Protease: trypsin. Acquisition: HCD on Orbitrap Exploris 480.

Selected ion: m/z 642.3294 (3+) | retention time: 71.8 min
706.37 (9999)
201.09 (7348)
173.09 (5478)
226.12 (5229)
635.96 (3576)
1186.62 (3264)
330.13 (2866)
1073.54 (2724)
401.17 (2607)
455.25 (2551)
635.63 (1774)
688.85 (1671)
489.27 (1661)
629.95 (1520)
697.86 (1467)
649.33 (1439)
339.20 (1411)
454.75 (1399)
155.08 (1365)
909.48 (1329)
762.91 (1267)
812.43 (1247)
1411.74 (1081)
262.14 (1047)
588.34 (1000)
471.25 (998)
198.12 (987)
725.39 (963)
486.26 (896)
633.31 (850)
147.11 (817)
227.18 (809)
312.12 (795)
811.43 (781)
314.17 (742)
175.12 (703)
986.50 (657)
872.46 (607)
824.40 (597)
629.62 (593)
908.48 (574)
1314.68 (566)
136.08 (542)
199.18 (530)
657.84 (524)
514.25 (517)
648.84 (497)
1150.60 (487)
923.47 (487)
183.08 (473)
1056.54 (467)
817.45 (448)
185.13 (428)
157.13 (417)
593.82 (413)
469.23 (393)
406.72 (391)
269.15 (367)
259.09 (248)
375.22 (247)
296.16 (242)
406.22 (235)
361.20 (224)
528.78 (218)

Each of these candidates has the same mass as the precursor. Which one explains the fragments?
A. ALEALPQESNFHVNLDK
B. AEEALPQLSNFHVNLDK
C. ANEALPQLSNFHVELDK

B fits best.

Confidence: firm
Ions assigned: y1 = 147.11, y2 = 262.14, y3 = 375.22, y4 = 489.27, y5 = 588.34, y6 = 725.39, y7 = 872.46, y8 = 986.50, y9 = 1073.54, y10 = 1186.62, y10^2 = 593.82, y11 = 1314.68, y11^2 = 657.84, y12 = 1411.74, y12^2 = 706.37, y13^2 = 762.91, b2 = 201.09, b3 = 330.13, b4 = 401.17, b5 = 514.25, y11-H2O^2 = 648.84, y11-NH3^2 = 649.33, y12-NH3^2 = 697.86, b2-H2O = 183.08, b3-H2O = 312.12, a2 = 173.09, a5 = 486.26, internal-AL-CO = 157.13, internal-AL = 185.13, internal-PQ-CO = 198.12, internal-PQ = 226.12, internal-EE = 259.09, internal-EAL-H2O = 296.16, internal-EAL = 314.17, internal-LPQ = 339.20